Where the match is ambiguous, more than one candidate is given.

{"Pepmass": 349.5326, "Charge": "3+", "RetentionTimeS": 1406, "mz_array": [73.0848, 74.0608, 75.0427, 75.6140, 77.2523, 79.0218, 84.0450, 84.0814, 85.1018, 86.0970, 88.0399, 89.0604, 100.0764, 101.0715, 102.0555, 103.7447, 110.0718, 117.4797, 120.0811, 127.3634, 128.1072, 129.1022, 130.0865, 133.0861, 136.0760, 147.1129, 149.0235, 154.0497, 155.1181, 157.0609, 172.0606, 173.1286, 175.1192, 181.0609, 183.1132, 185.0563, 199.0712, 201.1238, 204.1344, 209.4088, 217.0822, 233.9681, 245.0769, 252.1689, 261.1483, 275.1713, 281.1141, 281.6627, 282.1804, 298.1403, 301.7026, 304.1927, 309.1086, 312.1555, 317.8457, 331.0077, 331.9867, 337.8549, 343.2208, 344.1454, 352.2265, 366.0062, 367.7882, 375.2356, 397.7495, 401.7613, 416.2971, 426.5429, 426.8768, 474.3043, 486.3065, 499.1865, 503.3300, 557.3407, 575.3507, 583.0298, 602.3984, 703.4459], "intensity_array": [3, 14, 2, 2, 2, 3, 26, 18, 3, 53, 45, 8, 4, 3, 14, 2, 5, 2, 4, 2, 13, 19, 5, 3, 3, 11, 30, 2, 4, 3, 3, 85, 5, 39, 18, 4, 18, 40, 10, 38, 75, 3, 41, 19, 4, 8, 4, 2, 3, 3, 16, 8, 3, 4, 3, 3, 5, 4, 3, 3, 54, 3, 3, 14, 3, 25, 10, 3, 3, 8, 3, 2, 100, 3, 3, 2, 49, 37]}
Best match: DEVTVSLRK
Estimated confidence: firm, 99%
Elemental formula: C44H79N13O16
Calculated mass: 1045.5768 Da
Intensity explained: 71%
Marked peaks: y1++ at 74.06, imm(E-H2O) at 84.05, imm(K-NH3) at 84.08, imm(L/I) at 86.10, a1+ at 88.04, imm(E) at 102.06, y1-H2O+ at 129.10, y1-NH3+ at 130.09, y1+ at 147.11, int(VT-CO) at 173.13, int(VT-H2O) at 183.11, int(VT) at 201.12, a2+ at 217.08, b2+ at 245.08, y4++ at 252.17, y5++ at 301.70, y6-H2O++ at 343.22, b3+ at 344.15, y6++ at 352.23, y7++ at 401.76, y3+ at 416.30, y4-NH3+ at 486.31, y4+ at 503.33, y5+ at 602.40, y6+ at 703.45

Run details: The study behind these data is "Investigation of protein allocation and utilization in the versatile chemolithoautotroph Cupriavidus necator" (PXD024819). Sample source (organism): Cupriavidus necator H16. Sample conditions: strain: H16 (DSM 428); genome: GCA_000009285.2; material: whole cells; setting: chemostat steady state; medium: minimal medium, ammonium limitation (fructose carbon source); dilution rate: 0.20 per hour. Proteins were subjected to digestion with trypsin. Tandem mass spectra were obtained on Q Exactive HF by means of HCD fragmentation.